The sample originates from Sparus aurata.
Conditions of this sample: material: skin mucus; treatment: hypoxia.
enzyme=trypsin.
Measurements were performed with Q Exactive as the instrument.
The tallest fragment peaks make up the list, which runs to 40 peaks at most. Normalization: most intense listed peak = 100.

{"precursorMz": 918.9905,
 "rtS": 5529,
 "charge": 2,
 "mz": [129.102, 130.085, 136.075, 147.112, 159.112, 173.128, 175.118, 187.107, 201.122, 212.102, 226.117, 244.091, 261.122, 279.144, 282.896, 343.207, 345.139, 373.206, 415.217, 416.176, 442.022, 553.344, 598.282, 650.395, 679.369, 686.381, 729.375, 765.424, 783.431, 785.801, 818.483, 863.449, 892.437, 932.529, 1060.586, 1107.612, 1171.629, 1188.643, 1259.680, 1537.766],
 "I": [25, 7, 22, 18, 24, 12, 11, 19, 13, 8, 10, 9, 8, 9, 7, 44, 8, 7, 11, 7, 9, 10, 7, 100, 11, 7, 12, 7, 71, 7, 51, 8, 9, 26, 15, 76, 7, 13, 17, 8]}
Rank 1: SVLDYAQQNPAPPIPAR
Confidence in the match: 90%
Elemental formula: C82H129N23O25; Precursor mass error: +7.3 ppm; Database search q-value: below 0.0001; Precursor neutral mass: 1835.966 Da; Order not fixed by the main ion series: S1-V2, P10-A11, P13-I14, P15-A16
Fragment matches:
650.395: y6
818.483: y8
343.207: y3
932.529: y9
159.112: a2
136.075: imm Y
187.107: b2
1259.680: y12
1060.586: y10
1188.643: y11
415.217: b4
175.118: y1
553.344: y5
212.102: int(NP)
1537.766: y14